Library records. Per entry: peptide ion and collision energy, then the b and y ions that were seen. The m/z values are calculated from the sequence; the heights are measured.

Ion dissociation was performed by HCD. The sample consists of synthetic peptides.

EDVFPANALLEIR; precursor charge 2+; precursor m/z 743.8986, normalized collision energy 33
175.12  8% = y1 | 245.08  37% = b2 | 288.20  7% = y2 | 344.15  33% = b3 | 417.25  3% = y3 | 498.80  18% = y9++ | 530.33  7% = y4 | 572.33  7% = y10++ | 643.41  6% = y5 | 714.45  6% = y6
828.49  11% = y7 | 899.53  11% = y8 | 996.58  100% = y9 | 1143.65  16% = y10

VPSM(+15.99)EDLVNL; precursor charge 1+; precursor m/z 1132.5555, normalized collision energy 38
197.13  48% = b2 | 246.14  10% = y2 | 284.16  33% = b3 | 431.20  30% = b4 | 560.24  21% = b5 | 675.27  100% = b6 | 788.35  29% = b7

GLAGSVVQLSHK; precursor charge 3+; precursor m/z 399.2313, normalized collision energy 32
147.11  9% = y1 | 171.11  50% = b2 | 242.15  6% = b3 | 242.65  1% = y4++ | 284.17  31% = y2 | 299.17  1% = b4 | 306.68  2% = y5++ | 356.21  15% = y6++ | 371.20  40% = y3 | 405.75  9% = y7++
477.77  15% = y9++ | 484.29  36% = y4 | 513.29  8% = y10++ | 612.35  53% = y5 | 711.41  100% = y6 | 810.48  15% = y7 | 897.52  8% = y8 | 954.54  6% = y9

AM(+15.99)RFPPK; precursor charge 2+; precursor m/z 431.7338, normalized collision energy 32
147.11  25% = y1 | 244.17  56% = y2 | 261.63  48% = b4++ | 310.15  93% = b5++ | 341.22  42% = y3 | 375.18  27% = b3 | 396.22  15% = y6++ | 522.25  100% = b4 | 619.30  7% = b5 | 644.39  8% = y5

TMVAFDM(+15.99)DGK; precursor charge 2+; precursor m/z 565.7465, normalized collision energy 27
147.11  4% = y1 | 204.13  3% = y2 | 233.10  94% = b2 | 319.16  1% = y3 | 332.16  27% = b3 | 364.65  1% = y6++ | 403.20  7% = b4 | 449.70  10% = y8++ | 466.20  6% = y4 | 515.22  1% = y9++
581.22  14% = y5 | 665.30  1% = b6 | 728.29  44% = y6 | 799.33  91% = y7 | 898.40  100% = y8 | 1029.44  2% = y9

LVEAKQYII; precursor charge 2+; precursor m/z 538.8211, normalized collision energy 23
132.10  33% = y1 | 213.16  59% = b2 | 245.19  12% = y2 | 335.20  1% = b6++ | 342.20  10% = b3 | 413.24  5% = b4 | 416.73  23% = b7++ | 432.74  2% = y7++ | 473.27  24% = b8++ | 482.28  4% = y8++
536.31  2% = y4 | 541.33  2% = b5 | 664.40  7% = y5 | 669.39  8% = b6 | 735.44  17% = y6 | 832.46  82% = b7 | 864.48  100% = y7 | 945.54  48% = b8 | 963.55  8% = y8